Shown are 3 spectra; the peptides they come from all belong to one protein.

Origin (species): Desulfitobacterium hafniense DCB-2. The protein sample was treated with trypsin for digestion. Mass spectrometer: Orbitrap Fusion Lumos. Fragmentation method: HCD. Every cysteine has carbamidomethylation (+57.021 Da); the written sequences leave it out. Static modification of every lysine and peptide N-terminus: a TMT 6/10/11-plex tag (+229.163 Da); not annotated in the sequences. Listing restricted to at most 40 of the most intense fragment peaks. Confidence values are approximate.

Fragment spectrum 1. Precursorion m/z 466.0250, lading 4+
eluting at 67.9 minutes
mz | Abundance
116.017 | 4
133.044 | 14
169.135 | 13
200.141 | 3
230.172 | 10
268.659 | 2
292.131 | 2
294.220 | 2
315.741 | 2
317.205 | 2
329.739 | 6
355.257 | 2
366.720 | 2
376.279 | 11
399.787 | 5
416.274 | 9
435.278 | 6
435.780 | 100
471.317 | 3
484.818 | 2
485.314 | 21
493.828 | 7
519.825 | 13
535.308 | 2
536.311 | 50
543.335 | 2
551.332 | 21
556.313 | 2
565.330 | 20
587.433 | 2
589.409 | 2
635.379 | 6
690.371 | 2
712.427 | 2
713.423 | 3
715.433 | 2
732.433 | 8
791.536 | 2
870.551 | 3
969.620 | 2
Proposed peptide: KAPDVCPVCK
How sure: very high, 99%
Also possible: none
Explained peaks: [(133.044, "immonium C(cam)"), (230.172, "whole tag"), (268.659, "y2++"), (294.220, "b1++"), (329.739, "b2++"), (366.720, "y4++"), (376.279, "y1+"), (435.780, "b4++"), (485.314, "b5++"), (536.311, "y2+"), (565.330, "b6++"), (587.433, "b1+"), (635.379, "y3+"), (732.433, "y4+"), (870.551, "b4+"), (969.620, "b5+")]

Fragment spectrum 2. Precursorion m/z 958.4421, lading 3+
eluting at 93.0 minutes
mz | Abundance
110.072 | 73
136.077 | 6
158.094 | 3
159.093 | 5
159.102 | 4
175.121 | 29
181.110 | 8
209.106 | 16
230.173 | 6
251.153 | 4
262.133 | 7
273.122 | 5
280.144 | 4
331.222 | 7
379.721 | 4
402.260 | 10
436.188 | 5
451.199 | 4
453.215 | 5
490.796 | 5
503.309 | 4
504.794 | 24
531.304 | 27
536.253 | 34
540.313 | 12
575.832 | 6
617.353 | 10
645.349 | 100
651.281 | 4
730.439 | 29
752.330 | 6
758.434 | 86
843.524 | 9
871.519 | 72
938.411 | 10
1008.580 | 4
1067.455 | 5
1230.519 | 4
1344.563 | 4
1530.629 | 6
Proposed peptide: TAENLLHAAEGENYEWTDM(ox)YDR
How sure: very high, 98%
Also possible: none
Explained peaks: [(110.072, "immonium H"), (136.077, "immonium Y"), (158.094, "y1-NH3+"), (159.093, "immonium W"), (175.121, "y1+"), (181.110, "int(HA-CO)"), (209.106, "int(HA)"), (230.173, "whole tag"), (251.153, "int(LH)"), (273.122, "y2-NH3+"), (280.144, "int(HAA)"), (331.222, "b1+"), (402.260, "b2+"), (436.188, "y3-NH3+"), (453.215, "y3+"), (503.309, "a3+"), (504.794, "b7++"), (531.304, "b3+"), (536.253, "y4-CH4SO+"), (540.313, "b8++"), (575.832, "b9++"), (617.353, "a4+"), (645.349, "b4+"), (651.281, "y5-CH4SO+"), (730.439, "a5+"), (752.330, "y6-CH4SO+"), (758.434, "b5+"), (843.524, "a6+"), (871.519, "b6+"), (938.411, "y7-CH4SO+"), (1008.580, "b7+"), (1067.455, "y8-CH4SO+"), (1230.519, "y9-CH4SO+"), (1344.563, "y10-CH4SO+"), (1530.629, "y12-CH4SO+")]

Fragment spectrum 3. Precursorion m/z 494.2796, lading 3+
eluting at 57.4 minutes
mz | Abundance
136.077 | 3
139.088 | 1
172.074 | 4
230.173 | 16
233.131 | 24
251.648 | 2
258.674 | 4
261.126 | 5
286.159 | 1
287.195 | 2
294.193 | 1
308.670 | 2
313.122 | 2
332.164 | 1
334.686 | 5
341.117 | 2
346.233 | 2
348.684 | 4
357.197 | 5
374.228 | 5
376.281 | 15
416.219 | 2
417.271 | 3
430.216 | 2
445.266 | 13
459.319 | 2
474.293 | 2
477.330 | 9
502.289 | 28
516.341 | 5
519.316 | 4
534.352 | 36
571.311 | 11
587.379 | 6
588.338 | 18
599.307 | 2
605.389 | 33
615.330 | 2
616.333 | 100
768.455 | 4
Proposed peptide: GSAGNPYAGTK
How sure: very high, 99%
Also possible: none
Explained peaks: [(136.077, "immonium Y"), (172.074, "int(GN)"), (230.173, "whole tag"), (233.131, "int(PY-CO)"), (258.674, "y3-H2O++"), (261.126, "int(PY)"), (287.195, "b1+"), (294.193, "y4-H2O++"), (332.164, "int(PYA)"), (346.233, "a2+"), (374.228, "b2+"), (376.281, "y1+"), (417.271, "a3+"), (445.266, "b3+"), (459.319, "y2-H2O+"), (474.293, "a4+"), (477.330, "y2+"), (502.289, "b4+"), (516.341, "y3-H2O+"), (534.352, "y3+"), (587.379, "y4-H2O+"), (588.338, "a5+"), (599.307, "b5-NH3+"), (605.389, "y4+"), (616.333, "b5+"), (768.455, "y5+")]

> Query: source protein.
Rubrerythrin (Dhaf_2235, B8FSQ7).

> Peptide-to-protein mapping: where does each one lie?
GSAGNPYAGTK (212-222), TAENLLHAAEGENYEWTDMYDR (284-305), KAPDVCPVCK (370-379).

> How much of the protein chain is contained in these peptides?
They cover 11% of the protein, 43 of its 392 residues.